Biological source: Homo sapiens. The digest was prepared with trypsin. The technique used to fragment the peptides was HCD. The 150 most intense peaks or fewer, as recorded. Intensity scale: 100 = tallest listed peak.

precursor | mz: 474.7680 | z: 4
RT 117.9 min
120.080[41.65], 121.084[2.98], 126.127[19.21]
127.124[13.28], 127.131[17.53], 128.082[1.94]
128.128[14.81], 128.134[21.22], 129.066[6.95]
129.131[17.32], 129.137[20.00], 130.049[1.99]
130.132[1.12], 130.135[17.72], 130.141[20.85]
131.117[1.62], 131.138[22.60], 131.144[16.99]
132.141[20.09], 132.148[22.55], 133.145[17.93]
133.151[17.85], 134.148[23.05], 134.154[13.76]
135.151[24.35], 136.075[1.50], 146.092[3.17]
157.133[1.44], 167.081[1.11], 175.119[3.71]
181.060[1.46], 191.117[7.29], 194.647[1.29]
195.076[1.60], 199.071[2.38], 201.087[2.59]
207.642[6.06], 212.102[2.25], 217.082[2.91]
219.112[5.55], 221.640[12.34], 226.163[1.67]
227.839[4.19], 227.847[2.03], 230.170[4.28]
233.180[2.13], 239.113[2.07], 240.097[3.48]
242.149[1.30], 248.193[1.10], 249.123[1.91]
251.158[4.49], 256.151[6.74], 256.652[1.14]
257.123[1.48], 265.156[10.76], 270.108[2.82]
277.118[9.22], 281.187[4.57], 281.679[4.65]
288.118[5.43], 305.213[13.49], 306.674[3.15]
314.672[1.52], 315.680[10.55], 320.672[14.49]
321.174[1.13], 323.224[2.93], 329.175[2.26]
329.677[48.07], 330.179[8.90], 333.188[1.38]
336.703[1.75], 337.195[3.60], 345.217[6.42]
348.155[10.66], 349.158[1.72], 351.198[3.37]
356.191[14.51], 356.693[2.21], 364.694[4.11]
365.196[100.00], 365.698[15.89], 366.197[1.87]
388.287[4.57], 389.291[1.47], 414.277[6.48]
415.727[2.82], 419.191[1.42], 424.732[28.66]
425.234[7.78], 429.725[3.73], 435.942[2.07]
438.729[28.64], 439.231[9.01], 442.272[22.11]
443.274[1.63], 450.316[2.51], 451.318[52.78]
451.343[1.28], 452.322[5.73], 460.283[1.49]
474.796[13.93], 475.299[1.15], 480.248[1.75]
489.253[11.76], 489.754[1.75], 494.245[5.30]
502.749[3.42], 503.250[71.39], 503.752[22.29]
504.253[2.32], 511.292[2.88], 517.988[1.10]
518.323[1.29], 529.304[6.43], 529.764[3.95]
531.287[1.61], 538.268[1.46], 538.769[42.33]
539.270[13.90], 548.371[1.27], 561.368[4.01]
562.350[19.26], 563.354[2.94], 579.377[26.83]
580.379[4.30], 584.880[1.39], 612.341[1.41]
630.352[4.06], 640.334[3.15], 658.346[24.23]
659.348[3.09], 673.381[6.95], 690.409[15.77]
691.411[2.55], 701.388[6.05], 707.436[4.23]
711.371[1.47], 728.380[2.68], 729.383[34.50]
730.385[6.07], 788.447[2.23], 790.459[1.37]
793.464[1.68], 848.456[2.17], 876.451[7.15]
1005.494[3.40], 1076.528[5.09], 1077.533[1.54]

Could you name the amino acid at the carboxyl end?
K (lysine).

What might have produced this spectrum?
  [TMTpro]-HSEAFEALQQK[TMTpro], 99%

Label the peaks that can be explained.
imm. F	120.080
imm. F isotope	121.084
reporter	126.127
reporter	127.124
reporter	127.131
reporter	128.128
reporter	128.134
reporter	129.131
reporter	129.137
reporter	130.132
reporter	130.135
reporter	130.141
reporter	131.138
reporter	131.144
reporter	132.141
reporter	132.148
reporter	133.145
reporter	133.151
reporter	134.148
reporter	134.154
reporter	135.151
internal AF-28	191.117
internal SE-18	199.071
internal EA	201.087
internal SE	217.082
internal AF	219.112
b1^2	221.640
y1^2	226.163
internal LQ	242.149
internal FE-28	249.123
b2-18^2	256.151
b2-18^2 isotope	256.652
internal QQ	257.123
b2^2	265.156
internal SEA-18	270.108
internal FE	277.118
y2-17^2	281.679
internal SEA	288.118
whole tag	305.213
b3-18^2	320.672
b3-18^2 isotope	321.174
b3^2	329.677
b3^2 isotope	330.179
internal EAF	348.155
internal EAF isotope	349.158
b4-18^2	356.191
b4-18^2 isotope	356.693
b4^2	365.196
b4^2 isotope	365.698
b4^2 2nd isotope	366.197
a1	414.277
internal AFEA	419.191
b5-18^2	429.725
b5^2	438.729
b5^2 isotope	439.231
b1	442.272
b1 isotope	443.274
y1	451.318
y1 isotope	452.322
b6-18^2	494.245
b6^2	503.250
b6^2 isotope	503.752
b6^2 2nd isotope	504.253
b2-18	511.292
b2	529.304
b7-18^2	529.764
b7^2	538.769
b7^2 isotope	539.270
y2-18	561.368
y2-17	562.350
y2-17 isotope	563.354
y2	579.377
y2 isotope	580.379
a3	630.352
b3-18	640.334
b3	658.346
b3 isotope	659.348
y3-17	690.409
y3-17 isotope	691.411
a4	701.388
y3	707.436
b4-18	711.371
b4	729.383
b4 isotope	730.385
a5	848.456
b5	876.451
b6	1005.494
b7	1076.528
b7 isotope	1077.533